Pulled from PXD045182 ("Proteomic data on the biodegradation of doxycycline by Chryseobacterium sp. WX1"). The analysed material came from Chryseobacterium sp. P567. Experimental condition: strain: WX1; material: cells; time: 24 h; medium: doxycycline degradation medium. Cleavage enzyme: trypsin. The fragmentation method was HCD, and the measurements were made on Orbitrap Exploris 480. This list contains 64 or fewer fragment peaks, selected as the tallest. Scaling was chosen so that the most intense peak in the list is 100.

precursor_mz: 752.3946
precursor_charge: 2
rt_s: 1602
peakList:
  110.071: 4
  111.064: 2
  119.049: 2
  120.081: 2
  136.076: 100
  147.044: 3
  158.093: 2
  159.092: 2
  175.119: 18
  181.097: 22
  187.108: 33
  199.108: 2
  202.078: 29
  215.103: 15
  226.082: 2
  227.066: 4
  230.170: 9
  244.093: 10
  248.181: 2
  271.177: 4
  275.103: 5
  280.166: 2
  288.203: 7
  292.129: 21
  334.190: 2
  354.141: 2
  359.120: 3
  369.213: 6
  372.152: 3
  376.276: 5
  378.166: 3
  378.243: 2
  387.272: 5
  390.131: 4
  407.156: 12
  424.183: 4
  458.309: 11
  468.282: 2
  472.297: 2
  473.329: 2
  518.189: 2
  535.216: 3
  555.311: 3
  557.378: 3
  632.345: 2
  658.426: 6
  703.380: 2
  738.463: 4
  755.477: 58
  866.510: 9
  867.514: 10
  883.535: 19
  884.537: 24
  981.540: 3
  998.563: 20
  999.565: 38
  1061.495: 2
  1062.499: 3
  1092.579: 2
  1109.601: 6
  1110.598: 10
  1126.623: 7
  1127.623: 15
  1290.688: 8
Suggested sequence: DVYQDQPTVAVLR
Reliability: 99%
PTMs: none | Chemical formula: C66H106N18O22 | Theoretical neutral mass: 1502.7729 Da | Mass error: +1.2 ppm | Share of listed intensity explained: 65% | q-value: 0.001 | From protein: Protein BatD (EU348_03840, A0A411DIY3) | Position in protein: 153-165 | Precursor neutral mass: 1502.775 Da
Ions assigned: 175.119 -> y1, 288.203 -> y2, 387.272 -> y3, 458.309 -> y4, 557.378 -> y5, 658.426 -> y6, 755.477 -> y7, 378.243 -> y7²⁺, 883.535 -> y8, 998.563 -> y9, 1126.623 -> y10, 215.103 -> b2, 378.166 -> b3, 158.093 -> y1-NH3, 271.177 -> y2-NH3, 866.510 -> y8-NH3, 981.540 -> y9-NH3, 1109.601 -> y10-NH3, 187.108 -> a2, 181.097 -> internal-PT-H2O, 199.108 -> internal-PT, 244.093 -> internal-QD, 292.129 -> internal-YQ, 369.213 -> internal-PTVA, 372.152 -> internal-QDQ, 407.156 -> internal-YQD, 468.282 -> internal-PTVAV, 535.216 -> internal-YQDQ, 136.076 -> imm. Y